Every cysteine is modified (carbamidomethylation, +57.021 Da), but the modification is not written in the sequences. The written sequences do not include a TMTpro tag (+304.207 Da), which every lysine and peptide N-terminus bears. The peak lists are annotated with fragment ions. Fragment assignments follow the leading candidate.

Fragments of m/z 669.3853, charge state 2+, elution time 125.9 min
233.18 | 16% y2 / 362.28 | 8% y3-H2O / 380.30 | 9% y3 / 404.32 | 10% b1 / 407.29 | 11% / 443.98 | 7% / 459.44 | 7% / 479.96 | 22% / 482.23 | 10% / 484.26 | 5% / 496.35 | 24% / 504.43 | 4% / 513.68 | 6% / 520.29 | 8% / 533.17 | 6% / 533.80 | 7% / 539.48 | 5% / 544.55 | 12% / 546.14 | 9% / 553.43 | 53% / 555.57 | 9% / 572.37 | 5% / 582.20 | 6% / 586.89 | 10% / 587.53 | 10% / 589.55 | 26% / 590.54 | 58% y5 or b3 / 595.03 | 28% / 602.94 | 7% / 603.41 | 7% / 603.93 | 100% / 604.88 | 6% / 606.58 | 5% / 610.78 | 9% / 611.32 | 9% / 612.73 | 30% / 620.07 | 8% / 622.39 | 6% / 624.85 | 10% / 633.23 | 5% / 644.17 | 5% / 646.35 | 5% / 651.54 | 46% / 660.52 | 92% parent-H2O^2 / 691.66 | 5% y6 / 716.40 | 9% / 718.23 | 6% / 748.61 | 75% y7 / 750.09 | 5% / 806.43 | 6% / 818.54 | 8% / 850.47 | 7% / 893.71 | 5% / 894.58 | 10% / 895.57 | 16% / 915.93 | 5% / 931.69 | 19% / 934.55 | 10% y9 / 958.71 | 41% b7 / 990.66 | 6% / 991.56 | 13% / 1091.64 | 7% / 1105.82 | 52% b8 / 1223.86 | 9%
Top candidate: VEGGTPLFTL, 99%
Elemental formula: C56[13C]7H101N11[15N]2O18 | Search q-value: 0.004 | Peptide ends: one end was not made by the enzyme

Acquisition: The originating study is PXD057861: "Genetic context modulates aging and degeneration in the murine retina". Biological source: Mus musculus. Digested with trypsin. Instrument used: Orbitrap Eclipse. Fragmentation used: CID. Fragments were measured at unit resolution, so match them within 0.5 m/z.